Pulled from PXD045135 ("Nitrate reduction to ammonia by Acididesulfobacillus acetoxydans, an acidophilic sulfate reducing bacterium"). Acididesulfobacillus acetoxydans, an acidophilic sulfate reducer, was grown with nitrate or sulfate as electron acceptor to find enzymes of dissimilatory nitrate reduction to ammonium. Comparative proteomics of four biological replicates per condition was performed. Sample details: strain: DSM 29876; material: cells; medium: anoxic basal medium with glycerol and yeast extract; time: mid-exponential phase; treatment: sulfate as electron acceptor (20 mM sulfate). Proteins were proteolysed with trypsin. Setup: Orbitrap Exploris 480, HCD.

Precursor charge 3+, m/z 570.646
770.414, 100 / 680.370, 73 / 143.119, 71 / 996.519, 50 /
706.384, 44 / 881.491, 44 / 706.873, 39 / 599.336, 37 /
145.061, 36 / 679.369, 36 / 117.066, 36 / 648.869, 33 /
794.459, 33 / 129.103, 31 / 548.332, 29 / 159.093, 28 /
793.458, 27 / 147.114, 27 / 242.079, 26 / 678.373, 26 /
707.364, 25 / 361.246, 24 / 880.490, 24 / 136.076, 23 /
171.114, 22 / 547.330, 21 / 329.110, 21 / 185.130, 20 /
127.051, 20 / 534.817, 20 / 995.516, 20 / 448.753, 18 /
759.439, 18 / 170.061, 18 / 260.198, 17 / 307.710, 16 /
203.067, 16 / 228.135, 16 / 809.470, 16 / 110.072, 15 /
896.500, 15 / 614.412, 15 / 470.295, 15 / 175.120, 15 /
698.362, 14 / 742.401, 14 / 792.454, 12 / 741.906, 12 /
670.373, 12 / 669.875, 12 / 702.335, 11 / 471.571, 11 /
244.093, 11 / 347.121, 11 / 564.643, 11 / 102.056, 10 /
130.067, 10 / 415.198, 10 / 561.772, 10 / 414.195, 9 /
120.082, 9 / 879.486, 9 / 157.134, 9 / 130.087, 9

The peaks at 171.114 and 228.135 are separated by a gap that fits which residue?
Observed 57.021, residue mass 57.021, matched to glycine (G).

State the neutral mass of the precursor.
The value is 1708.916 Da, the product of (m/z − 1.00728) and 3.

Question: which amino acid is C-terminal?
The residue is arginine (R).

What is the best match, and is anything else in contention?
GLGADVEELPDGLRIR
Match confidence: secure
Not ruled out: -

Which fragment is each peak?
ion	m/z
y14^2	770.414
a2	143.119
y12^2	706.384
y10^2	599.336
y11^2	648.869
b2	171.114
y9^2	534.817
y5^2	307.710
b3	228.135
y7-NH3	809.470
y5	614.412
y8^2	470.295
y1	175.120
y13^2 13C	742.401
y13^2	741.906
internal GAD	244.093
precursor-H2O^3	564.643
Imm-E	102.056

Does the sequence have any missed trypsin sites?
Yes, 1; the enzyme did not cut after R14.

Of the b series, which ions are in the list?
b2 and b3.

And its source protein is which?
3-phosphoshikimate 1-carboxyvinyltransferase (aroA, A0A8S0W8S4), residues 356 to 371.

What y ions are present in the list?
y1, y5, y8, y9, y10, y11, y12, y13 and y14.